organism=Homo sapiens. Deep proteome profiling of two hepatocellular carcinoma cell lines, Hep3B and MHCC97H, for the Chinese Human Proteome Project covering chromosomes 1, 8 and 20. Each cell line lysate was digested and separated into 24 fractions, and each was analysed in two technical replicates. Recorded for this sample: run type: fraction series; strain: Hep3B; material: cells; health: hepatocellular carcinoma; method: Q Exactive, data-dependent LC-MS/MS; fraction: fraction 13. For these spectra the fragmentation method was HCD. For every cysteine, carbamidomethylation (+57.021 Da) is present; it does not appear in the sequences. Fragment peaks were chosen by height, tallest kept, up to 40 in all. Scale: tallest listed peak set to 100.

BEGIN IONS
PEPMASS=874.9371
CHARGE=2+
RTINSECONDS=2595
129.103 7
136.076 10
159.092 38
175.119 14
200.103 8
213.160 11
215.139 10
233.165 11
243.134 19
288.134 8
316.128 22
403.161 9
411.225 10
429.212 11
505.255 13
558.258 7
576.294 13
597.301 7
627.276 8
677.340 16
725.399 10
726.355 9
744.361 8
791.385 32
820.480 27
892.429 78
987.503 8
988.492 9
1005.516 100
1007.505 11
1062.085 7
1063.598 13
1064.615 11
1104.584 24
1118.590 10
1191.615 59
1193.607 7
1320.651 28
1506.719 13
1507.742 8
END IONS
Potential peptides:
1) IEWESVLTNTAGCLR 99%
Chemical formula: C75H121N21O25S
Monoisotopic mass: 1747.8563 Da
Error: +1.9 ppm
Share of listed intensity explained: 75%
From protein: Catenin delta-1 (CTNND1, O60716)
Location: 521-535
Taxon: Homo sapiens
Neutral mass: 1747.860 Da
Annotation:
| m/z | ion |
|---|---|
| 1005.516 | y9 |
| 892.429 | y8 |
| 1191.615 | y11 |
| 159.092 | W immonium |
| 791.385 | y7 |
| 1320.651 | y12 |
| 1104.584 | y10 |
| 316.128 | EW internal |
| 243.134 | b2 |
| 677.340 | y6 |
| 175.119 | y1 |
| 576.294 | y5 |
| 505.255 | y4 |
| 429.212 | b3 |
| 213.160 | VL internal |
| 215.139 | a2 |
| 403.161 | WES internal |
| 988.492 | y9-17 |
| 627.276 | b5-18 |
| 288.134 | EW-28 internal |
| 987.503 | y9-18 |
| 744.361 | b6 |
| 558.258 | b4 |